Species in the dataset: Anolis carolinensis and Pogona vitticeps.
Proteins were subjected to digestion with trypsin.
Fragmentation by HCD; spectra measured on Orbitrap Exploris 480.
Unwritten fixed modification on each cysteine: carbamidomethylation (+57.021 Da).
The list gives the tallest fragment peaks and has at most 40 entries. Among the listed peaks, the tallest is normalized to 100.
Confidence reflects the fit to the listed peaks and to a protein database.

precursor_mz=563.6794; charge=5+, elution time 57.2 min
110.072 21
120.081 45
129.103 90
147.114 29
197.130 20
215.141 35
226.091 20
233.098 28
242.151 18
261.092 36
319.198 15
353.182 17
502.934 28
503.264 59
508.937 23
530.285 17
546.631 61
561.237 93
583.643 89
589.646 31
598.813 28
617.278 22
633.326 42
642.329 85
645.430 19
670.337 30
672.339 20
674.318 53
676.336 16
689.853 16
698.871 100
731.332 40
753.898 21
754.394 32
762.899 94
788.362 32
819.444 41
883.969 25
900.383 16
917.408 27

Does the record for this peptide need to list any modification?
No.

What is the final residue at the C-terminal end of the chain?
K, lysine.

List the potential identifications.
KMEGDLNEMEIQLSHANRQAAEATK (prob. 99%)

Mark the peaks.
110.072: H immonium; 129.103: y1-H2O; 147.114: y1; 233.098: int(ME-CO); 242.151: int(IQ); 261.092: int(ME); 319.198: y3; 508.937: y14(3+); 530.285: y10(2+); 546.631: y15(3+); 561.237: b5; 589.646: y16(3+); 598.813: y11(2+); 633.326: y17(3+); 642.329: y12(2+); 674.318: b6; 676.336: y18(3+); 698.871: y13(2+); 753.898: y14-H2O(2+); 754.394: y14-NH3(2+); 762.899: y14(2+); 788.362: b7; 819.444: y15(2+); 883.969: y16(2+); 900.383: b8-NH3; 917.408: b8